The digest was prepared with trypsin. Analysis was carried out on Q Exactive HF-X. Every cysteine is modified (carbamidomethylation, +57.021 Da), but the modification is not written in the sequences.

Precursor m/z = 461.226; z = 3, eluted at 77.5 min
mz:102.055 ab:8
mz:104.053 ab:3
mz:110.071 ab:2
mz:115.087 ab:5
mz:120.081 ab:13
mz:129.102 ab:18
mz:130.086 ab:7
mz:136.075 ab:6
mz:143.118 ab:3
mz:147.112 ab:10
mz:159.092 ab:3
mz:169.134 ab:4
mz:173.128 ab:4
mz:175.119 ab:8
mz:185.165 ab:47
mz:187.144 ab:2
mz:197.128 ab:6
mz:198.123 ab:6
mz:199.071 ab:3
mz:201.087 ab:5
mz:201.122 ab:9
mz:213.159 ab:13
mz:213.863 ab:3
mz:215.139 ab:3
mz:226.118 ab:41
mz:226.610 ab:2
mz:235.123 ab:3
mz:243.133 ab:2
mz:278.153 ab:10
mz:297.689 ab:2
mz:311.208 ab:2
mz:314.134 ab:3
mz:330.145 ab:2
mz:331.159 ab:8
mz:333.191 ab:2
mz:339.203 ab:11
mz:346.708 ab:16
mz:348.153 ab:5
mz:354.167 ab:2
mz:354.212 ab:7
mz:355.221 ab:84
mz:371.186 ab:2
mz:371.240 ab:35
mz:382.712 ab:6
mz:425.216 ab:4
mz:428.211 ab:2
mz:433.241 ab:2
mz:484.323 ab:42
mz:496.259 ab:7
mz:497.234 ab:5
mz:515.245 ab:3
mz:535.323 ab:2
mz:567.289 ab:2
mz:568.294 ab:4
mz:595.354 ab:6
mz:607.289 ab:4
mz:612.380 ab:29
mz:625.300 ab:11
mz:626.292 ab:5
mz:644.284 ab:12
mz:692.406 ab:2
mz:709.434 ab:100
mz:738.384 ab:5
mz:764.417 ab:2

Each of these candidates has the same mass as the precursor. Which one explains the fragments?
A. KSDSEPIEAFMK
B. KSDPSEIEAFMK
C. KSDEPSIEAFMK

KSDPSEIEAFMK, choice B. Matched ions (b and y): 8 for A, 10 for B and 8 for C.

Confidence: 0.99
Fragment assignments:
y1-H2O	129.102
imm F	120.081
b6	644.284
y5	625.300
y1	147.112
y2	278.153
b3	331.159
imm E	102.055
y4	496.259
y1-NH3	130.086
b2-H2O	198.123
y6	738.384
b5-H2O	497.234
y3	425.216
y5-H2O	607.289
b3-NH3	314.134
imm M	104.053
b5	515.245
b4	428.211